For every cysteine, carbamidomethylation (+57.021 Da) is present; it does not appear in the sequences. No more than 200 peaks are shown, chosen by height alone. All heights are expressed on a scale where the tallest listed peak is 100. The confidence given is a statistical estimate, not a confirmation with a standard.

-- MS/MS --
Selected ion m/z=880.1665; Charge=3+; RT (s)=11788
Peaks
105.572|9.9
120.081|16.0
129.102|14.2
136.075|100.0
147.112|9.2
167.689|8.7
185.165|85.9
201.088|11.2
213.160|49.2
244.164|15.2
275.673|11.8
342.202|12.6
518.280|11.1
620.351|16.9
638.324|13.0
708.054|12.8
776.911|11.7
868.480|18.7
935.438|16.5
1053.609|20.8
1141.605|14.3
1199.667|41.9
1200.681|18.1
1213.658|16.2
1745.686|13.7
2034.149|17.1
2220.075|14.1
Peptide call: IVEAVKKLDQDTVFALANYILFK
Certainty: 0.90
Formula: C125H200N28O34
Calculated monoisotopic mass: 2637.4782 Da
Share of listed intensity explained: 68%
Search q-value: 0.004
Neutral mass: 2637.478 Da
Ions assigned: imm. Y at 136.075, a2 at 185.165, b2 at 213.160, y10 at 1199.667, y7 at 868.480, y10 13C at 1200.681, b11++ at 620.351, y21++ at 1213.658, imm. F at 120.081, y1-H2O at 129.102, b3 at 342.202, internal EA at 201.088, y1 at 147.112

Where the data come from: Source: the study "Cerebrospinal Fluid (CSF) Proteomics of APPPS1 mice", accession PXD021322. The specimen is from Mus musculus. Experimental condition: material: cerebrospinal fluid; time: adult. The protein sample was treated with trypsin for digestion. Acquired on Q Exactive with HCD.